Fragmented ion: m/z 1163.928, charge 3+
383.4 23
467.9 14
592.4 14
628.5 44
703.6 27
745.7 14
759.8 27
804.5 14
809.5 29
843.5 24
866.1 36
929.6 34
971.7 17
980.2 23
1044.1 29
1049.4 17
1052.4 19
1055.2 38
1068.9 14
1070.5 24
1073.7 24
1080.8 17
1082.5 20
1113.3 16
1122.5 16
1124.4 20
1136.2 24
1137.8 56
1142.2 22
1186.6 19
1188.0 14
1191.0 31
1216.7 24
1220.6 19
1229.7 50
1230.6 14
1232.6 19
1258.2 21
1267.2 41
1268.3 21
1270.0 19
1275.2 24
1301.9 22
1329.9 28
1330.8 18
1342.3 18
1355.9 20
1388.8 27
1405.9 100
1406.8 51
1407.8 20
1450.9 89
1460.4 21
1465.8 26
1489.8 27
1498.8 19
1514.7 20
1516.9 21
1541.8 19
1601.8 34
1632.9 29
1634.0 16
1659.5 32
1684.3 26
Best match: IETESGIHSIYVSGGVVEVQPDAVTIFSDTAIR
How sure: 0.90
Not ruled out: none close
PTMs: none; Molecular formula: C154H245N39O53; Intensity explained: 28%; Observed mass: 3488.762 Da; Residues whose order the peaks leave open: I1-S5, G6-V12, S13-E18, V19-Q20, P21-A23, V24-I26, F27-A31, I32-R33
Peaks accounted for: 703.6: y13++; 809.5: y7; 929.6: b18++; 971.7: y18-H2O++ or y28-H2O+++; 1122.5: y10; 1329.9: b12; 1330.8: b12 M+1; 1388.8: y13-NH3 or a13; 1405.9: y13; 1406.8: y13 M+1; 1465.8: y28++; 1516.9: y14-NH3; 1601.8: b31++; 1632.9: y15; 1634.0: y15 M+1

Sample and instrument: Species in the dataset: Bathymodiolus thermophilus and Bathymodiolus azoricus. Sample conditions: material: gill tissue. Digestion: trypsin. The fragment scans are low resolution (about ±0.5 m/z).